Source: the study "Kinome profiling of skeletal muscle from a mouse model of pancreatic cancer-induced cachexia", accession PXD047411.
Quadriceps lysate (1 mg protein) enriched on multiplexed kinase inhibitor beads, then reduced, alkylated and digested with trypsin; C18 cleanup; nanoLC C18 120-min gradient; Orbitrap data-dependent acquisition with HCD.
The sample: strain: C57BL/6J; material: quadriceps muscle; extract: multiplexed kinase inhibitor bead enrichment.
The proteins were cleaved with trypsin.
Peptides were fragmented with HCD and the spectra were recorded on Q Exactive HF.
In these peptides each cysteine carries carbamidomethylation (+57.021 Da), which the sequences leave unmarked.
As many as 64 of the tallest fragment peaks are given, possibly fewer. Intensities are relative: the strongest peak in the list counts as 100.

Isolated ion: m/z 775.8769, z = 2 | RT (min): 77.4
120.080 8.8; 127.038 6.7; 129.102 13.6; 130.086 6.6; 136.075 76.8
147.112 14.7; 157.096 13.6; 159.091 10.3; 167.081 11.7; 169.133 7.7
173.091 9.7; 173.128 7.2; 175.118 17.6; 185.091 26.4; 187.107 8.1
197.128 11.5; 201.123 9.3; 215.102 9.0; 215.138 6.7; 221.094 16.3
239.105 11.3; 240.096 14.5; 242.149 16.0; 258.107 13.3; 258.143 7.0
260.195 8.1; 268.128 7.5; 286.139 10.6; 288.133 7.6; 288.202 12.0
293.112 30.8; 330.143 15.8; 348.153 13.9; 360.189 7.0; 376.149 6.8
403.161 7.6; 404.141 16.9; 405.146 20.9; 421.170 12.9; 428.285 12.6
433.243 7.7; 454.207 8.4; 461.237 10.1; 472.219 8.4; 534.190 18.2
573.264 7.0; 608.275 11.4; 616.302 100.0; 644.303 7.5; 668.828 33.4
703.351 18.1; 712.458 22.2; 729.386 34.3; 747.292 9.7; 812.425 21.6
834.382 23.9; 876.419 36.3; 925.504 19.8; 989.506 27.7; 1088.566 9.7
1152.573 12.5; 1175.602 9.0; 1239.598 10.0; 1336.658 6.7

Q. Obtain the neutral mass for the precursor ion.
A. 1549.739 Da = 2 × (m/z − 1.00728).

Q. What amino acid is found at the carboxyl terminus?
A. Residue: arginine (R).

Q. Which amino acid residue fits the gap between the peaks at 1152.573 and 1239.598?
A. Spacing 87.025 -> serine (S), residue mass 87.032.

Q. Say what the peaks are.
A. 136.075 [immonium Y], 175.118 [y1], 187.107 [a2], 215.102 [b2], 330.143 [int PSY-18], 348.153 [int PSY], 461.237 [int PSYL], 608.275 [int PSYLM(ox)], 616.302 [y6], 668.828 [y12(2+)], 729.386 [y7], 812.425 [y8-64], 876.419 [y8], 925.504 [y9-64], 989.506 [y9], 1088.566 [y10-64], 1152.573 [y10], 1175.602 [y11-64], 1239.598 [y11], 1336.658 [y12]

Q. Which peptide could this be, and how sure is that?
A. VDPSYLM(ox)LPGESAR, 99%

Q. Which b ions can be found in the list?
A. b2.